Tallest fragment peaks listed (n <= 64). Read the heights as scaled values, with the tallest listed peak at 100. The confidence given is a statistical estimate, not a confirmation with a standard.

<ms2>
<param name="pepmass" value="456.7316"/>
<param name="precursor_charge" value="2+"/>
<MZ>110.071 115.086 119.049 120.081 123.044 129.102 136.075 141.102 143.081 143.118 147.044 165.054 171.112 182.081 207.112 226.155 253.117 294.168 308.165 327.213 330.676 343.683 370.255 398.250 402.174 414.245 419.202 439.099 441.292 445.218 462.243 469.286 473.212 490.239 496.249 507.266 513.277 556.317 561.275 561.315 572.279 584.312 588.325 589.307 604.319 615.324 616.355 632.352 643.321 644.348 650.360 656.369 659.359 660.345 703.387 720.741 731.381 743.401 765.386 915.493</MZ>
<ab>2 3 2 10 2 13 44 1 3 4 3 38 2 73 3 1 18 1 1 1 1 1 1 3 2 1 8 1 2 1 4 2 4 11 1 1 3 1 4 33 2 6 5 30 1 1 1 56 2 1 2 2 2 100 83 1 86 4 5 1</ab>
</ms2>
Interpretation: FDRAVAAY
Reliability: confident
Modifications: none
Chemical formula: C42H61N11O12
Calculated mass: 911.4501 Da
Precursor error: -1.6 ppm
Intensity explained: 84%
Cleavages seen: 7 of 7
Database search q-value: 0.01
From protein: UDP-N-acetylglucosamine--peptide N-acetylglucosaminyltransferase 110 kDa subunit (OGT, O15294)
Precursor neutral mass: 911.449 Da
Marked peaks: y1 (182.081), y2 (253.117), y6 (650.360), y7 (765.386), b3 (419.202), b4 (490.239), b5 (589.307), b6 (660.345), b6^2+ (330.676), b7 (731.381), b3-NH3 (402.174), b4-NH3 (473.212), b5-NH3 (572.279), b6-NH3 (643.321), a4 (462.243), a5 (561.315), a6 (632.352), a7 (703.387), AA-CO internal (115.086), AA internal (143.081), AV-CO internal (143.118), AV internal (171.112), RAV internal (327.213), RAVA internal (398.250), immonium F (120.081), immonium Y (136.075)

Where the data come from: The peptides were measured without protease digestion. These spectra were measured on Orbitrap Fusion Lumos.